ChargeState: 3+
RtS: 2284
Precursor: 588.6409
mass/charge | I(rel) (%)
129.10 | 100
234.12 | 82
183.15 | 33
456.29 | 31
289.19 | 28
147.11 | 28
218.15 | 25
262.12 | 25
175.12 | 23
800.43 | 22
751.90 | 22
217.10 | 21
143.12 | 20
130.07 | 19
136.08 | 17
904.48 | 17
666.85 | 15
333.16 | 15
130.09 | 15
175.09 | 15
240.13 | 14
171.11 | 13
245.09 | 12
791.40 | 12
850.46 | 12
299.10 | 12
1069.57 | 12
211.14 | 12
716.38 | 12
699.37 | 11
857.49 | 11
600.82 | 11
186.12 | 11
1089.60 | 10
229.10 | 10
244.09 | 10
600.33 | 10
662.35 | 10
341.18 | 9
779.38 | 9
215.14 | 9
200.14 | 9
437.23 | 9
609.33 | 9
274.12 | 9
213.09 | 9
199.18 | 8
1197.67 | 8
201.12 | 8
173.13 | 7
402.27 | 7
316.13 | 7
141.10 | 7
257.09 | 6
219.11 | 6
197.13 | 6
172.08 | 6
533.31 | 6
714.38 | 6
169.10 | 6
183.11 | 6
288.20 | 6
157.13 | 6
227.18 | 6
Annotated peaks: 147.11 -> y1 +K; 218.15 -> y2 +A; 289.19 -> y3 +A; 402.27 -> y4 +I; 533.31 -> y5 +M; 662.35 -> y6 +E; 791.40 -> y7 +E; 904.48 -> y8 +L; 1089.60 -> y10 +GK; 609.33 -> y11(2+) +Q; 666.85 -> y12(2+) +D; 716.38 -> y13(2+) +V; 751.90 -> y14(2+) +A; 262.12 -> b2 +NF; 333.16 -> b3 +A; 129.10 -> y1-H2O; 130.09 -> y1-NH3; 200.14 -> y2-H2O; 201.12 -> y2-NH3; 600.33 -> y11-H2O(2+); 600.82 -> y11-NH3(2+); 245.09 -> b2-NH3; 316.13 -> b3-NH3; 234.12 -> a2; 143.12 -> int(AV-CO); 171.11 -> int(AV); 186.12 -> int(GK); 219.11 -> int(FA); 244.09 -> int(DQ)
Proposed peptides:
* NFAVDQGKLEEMIAAK (0.99)
Chemical formula: C77H126N20O25S | Theoretical neutral mass: 1762.8924 Da | Explained intensity: 57% | Cleavages seen: 13 of 15 | From protein: Transaldolase (tal, B6ERE2) | Protein's organism: Aliivibrio salmonicida
Likely also present: LWHLSNVLTNEPAIR [z=3] - 175.12 -> y1; 288.20 -> y2; 437.23 -> b3; 456.29 -> y4; 699.37 -> y6; 800.43 -> y7; 850.46 -> b7

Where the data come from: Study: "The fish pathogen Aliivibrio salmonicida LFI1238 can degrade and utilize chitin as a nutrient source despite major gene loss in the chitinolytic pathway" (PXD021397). Sample species: Aliivibrio salmonicida LFI1238. Conditions of this sample: strain: LFI1238; medium: minimal medium with 1% beta-chitin as sole carbon source; time: mid-exponential phase. Digestion protease: trypsin. MS2 spectra: HCD, acquired on Q Exactive.